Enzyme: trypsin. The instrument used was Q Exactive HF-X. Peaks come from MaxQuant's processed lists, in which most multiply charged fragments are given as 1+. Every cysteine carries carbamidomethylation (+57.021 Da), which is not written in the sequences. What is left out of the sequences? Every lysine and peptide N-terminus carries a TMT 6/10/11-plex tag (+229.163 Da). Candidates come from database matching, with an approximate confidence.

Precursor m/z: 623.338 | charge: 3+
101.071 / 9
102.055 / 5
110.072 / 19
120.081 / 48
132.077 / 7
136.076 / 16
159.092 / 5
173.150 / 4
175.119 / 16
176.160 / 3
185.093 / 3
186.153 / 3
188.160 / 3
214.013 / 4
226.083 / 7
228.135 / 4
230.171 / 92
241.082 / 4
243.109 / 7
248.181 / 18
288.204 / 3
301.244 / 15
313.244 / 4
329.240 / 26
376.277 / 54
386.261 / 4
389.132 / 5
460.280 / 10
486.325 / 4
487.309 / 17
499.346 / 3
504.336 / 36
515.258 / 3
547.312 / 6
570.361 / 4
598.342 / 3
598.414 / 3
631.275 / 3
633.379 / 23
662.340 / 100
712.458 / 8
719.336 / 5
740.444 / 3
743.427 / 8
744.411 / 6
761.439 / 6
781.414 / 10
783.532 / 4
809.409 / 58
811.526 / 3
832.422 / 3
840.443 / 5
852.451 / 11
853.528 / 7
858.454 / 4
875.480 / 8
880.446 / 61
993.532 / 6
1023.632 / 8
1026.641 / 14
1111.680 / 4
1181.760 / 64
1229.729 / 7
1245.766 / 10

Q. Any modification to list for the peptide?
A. No.

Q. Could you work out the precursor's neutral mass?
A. By the relation M = (m/z − 1.00728) × 3, M is 1866.992 Da.

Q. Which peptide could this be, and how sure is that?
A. VMSDFAINQEQK, 0.99

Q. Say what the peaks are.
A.
- 101.071: Imm-Q
- 102.055: Imm-E
- 120.081: Imm-F
- 228.135: int. IN
- 230.171: whole tag
- 243.109: int. NQ
- 301.244: a1
- 329.240: b1
- 376.277: y1
- 460.280: b2
- 486.325: y2-H2O
- 487.309: y2-NH3
- 504.336: y2
- 547.312: b3
- 633.379: y3
- 662.340: b4
- 743.427: y4-H2O
- 744.411: y4-NH3
- 761.439: y4
- 781.414: a5
- 809.409: b5
- 852.451: a6
- 858.454: y5-NH3
- 875.480: y5
- 880.446: b6
- 993.532: b7

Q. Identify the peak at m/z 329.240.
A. That peak, m/z 329.240, is b1: the first residue (V), charge 1+.

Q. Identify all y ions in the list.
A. y1, y2, y3, y4 and y5.